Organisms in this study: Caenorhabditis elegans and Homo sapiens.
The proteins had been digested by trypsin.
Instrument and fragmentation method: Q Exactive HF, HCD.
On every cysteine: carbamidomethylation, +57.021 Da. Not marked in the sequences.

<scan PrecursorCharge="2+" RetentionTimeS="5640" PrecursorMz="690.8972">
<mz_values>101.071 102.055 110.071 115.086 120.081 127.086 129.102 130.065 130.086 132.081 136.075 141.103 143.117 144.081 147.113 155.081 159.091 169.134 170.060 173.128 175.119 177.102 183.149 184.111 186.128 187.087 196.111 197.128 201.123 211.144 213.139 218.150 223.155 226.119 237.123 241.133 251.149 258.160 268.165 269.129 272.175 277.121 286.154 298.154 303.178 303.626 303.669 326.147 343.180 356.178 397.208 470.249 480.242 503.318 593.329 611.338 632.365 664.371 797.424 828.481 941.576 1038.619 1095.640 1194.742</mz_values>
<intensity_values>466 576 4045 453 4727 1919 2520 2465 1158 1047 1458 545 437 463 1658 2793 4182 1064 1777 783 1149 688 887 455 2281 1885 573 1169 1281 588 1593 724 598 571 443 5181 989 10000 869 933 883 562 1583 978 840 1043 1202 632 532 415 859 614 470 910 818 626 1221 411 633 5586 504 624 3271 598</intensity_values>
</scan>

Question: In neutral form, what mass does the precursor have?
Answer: Result 1379.780 Da; calc: (m/z − 1.00728) × 2.

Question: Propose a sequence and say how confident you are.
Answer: WVGPLPVEATLAK [very strong, 99%]

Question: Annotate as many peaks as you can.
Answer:
imm E 102.055
y(1)-H2O 129.102
y(1)-NH3 130.086
y(1) 147.113
imm W 159.091
y(2)-NH3 201.123
y(2) 218.150
a(2) 258.160
GPL internal 268.165
b(2) 286.154
b(3) 343.180
PVEA internal 397.208
y(5) 503.318
PVEATL internal 611.338
y(6) 632.365
y(8) 828.481
y(9) 941.576
y(10) 1038.619
y(11) 1095.640

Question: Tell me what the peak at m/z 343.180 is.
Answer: At m/z 343.180: b(3), corresponding to the first 3 residues (WVG), charge 1+.

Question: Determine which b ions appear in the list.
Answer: b2 and b3.

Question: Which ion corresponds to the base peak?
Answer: What appears at m/z 258.160 is a(2), namely the first 2 residues (WV), charge 1+, minus CO.